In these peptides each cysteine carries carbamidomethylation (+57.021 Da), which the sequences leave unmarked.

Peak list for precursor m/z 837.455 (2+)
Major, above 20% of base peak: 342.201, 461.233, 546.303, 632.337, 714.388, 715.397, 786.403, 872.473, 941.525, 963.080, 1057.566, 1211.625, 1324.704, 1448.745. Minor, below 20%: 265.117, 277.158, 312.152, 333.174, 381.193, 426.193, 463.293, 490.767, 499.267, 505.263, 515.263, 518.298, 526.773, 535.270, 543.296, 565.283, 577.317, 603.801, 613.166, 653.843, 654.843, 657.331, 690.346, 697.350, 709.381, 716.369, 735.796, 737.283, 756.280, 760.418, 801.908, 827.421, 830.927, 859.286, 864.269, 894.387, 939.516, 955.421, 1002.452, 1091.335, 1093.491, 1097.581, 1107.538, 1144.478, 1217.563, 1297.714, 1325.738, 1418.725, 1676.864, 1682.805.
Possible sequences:
- REFIPAPQGTNILFA - 80%
- anything else - 20%
Precursor neutral mass: 1672.895 Da
Fragment annotation:
463.293 → y4
546.303 → b4
653.843 → b12-H2O 2+
714.388 → b6
939.516 → b8
1097.581 → b10
1211.625 → b11
1324.704 → b12

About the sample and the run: The biological source of the sample is Mus musculus. Experimental condition: material: sperm from caudal epididymis; time: 8 weeks old; multiplexed genotypes: Tmem232 knockout and wild type. enzyme=trypsin. MS used: timsTOF Pro. Processing: isotope clusters collapsed and converted to charge 1; other peaks left as measured.